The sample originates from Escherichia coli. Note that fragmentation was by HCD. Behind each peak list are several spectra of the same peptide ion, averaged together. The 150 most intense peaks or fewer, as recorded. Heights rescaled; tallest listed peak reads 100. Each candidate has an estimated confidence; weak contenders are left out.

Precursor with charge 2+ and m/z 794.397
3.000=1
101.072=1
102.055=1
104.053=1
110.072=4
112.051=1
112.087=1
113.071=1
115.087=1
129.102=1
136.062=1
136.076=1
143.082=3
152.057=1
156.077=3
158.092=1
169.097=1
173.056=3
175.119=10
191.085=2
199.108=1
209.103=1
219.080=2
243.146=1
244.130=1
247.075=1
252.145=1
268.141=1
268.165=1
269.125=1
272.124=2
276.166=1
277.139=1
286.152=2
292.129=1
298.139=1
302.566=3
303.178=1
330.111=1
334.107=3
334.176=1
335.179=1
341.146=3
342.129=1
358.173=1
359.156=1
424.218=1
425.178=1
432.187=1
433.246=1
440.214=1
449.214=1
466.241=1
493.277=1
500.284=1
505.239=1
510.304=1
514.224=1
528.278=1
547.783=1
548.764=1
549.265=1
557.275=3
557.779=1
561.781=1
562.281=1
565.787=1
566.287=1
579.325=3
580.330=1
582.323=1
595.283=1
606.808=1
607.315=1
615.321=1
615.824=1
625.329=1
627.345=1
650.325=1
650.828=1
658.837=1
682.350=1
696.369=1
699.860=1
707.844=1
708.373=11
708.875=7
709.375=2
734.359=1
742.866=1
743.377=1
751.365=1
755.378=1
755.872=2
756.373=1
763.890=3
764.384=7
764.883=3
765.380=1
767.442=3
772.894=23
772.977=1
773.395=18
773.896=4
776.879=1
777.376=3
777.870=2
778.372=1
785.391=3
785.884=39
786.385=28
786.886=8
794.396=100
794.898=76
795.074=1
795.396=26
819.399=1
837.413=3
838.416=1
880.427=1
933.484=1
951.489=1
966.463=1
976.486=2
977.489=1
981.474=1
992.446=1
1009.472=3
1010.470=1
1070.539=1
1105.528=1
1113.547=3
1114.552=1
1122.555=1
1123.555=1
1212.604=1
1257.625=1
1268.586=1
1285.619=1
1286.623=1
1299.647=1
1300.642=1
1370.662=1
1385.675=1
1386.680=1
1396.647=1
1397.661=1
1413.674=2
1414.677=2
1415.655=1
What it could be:
- (carb)-EVSVHREEIYQR: 99%
Modifications: carbamylation on the N-terminus
Monoisotopic mass: 1586.7801 Da
Explained intensity: 75%
Cleavages seen: 11 of 11
Species: Escherichia coli
Order not shown by the fragments: none
Annotation: 794.396 -> precursor++, 794.898 -> precursor++ 13C, 785.884 -> precursor-NH3++, 786.385 -> precursor-NH3++ 13C, 795.396 -> precursor++ 13C2, 708.373 -> y5, 175.119 -> y1, 786.886 -> precursor-NH3++ 13C2, 110.072 -> H immonium, 579.325 -> y4, 173.056 -> b1, 837.413 -> y6, 1113.547 -> y8-NH3, 1009.472 -> b8, 557.275 -> y8-NH3++, 341.146 -> b3-H2O, 785.391 -> precursor-H2O++, 709.375 -> y5 13C, 1413.674 -> b11, 272.124 -> b2, 976.486 -> y7-NH3, 1414.677 -> b11 13C, 286.152 -> y2-NH3, 992.446 -> b8-NH3, 1114.552 -> y8-NH3 13C, 359.156 -> b3, 528.278 -> int. REEI, 699.860 -> y11-NH3++, 565.787 -> y8++, 1010.470 -> b8 13C, 466.241 -> y3, 136.076 -> Y immonium, 440.214 -> b4-H2O, 505.239 -> b8++, 1299.647 -> y10-NH3, 1122.555 -> b9, 977.489 -> y7-NH3 13C, 303.178 -> y2, 1285.619 -> b10, 880.427 -> b7, 1385.675 -> a11, 449.214 -> y3-NH3, 734.359 -> b6-NH3, 112.087 -> R-NH3 immonium, 1300.642 -> y10-NH3 13C, 650.325 -> y10-NH3++, 557.779 -> y8-NH3++ 13C, 1105.528 -> b9-NH3, 615.321 -> y9++, 561.781 -> b9++, 580.330 -> y4 13C, 1212.604 -> y9-NH3, 1397.661 -> b11-NH3 13C, 1396.647 -> b11-NH3, 1123.555 -> b9 13C, 981.474 -> a8, 292.129 -> int. YQ, 650.828 -> y10-NH3++ 13C, 658.837 -> y10++, 566.287 -> y8++ 13C, 595.283 -> b5, 1286.623 -> b10 13C, 1386.680 -> a11 13C, 606.808 -> y9-NH3++, 101.072 -> Q immonium, 838.416 -> y6 13C, 1268.586 -> b10-NH3, 607.315 -> y9-NH3++ 13C, 819.399 -> y6-H2O, 102.055 -> E immonium, 1257.625 -> a10, 244.130 -> a2, 615.824 -> y9++ 13C, 562.281 -> b9++ 13C, 158.092 -> y1-NH3